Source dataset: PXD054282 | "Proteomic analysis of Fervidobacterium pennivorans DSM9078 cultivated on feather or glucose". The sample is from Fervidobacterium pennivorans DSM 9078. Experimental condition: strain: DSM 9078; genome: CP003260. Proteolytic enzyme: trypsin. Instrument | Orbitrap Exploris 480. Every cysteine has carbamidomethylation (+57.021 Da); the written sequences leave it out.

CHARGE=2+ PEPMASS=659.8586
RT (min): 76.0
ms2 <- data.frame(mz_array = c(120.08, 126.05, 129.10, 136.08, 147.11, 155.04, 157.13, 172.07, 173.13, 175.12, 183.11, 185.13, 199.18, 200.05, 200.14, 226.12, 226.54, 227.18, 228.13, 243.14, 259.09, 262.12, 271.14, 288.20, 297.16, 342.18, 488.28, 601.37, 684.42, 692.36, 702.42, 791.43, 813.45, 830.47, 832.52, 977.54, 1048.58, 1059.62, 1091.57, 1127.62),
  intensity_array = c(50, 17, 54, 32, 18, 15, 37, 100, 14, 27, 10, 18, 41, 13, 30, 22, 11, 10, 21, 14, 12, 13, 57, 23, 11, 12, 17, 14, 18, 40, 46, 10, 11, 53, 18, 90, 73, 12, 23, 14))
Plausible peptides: {"GNVAFQTLAELR": 0.99}
Elemental formula: C58H95N17O18 | Monoisotopic mass: 1317.7041 Da | Mass error: -1.1 ppm | Backbone bonds with an ion: 9 of 11 | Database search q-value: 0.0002 | From protein: Lipid A core-O-antigen ligase-like enyme (Ferpe_0250, H9UA53) | Position in protein: 508-519 | Order not fixed by the main ion series: G1-N2, A9-E10
Peaks accounted for: 120.08 imm. F | 155.04 b2-NH3 | 157.13 internal LA-CO | 172.07 b2 | 175.12 y1 | 185.13 internal LA | 243.14 a3 | 271.14 b3 | 288.20 y2 | 342.18 b4 | 488.28 y4 | 601.37 y5 | 702.42 y6 | 813.45 y7-NH3 | 830.47 y7 | 977.54 y8 | 1048.58 y9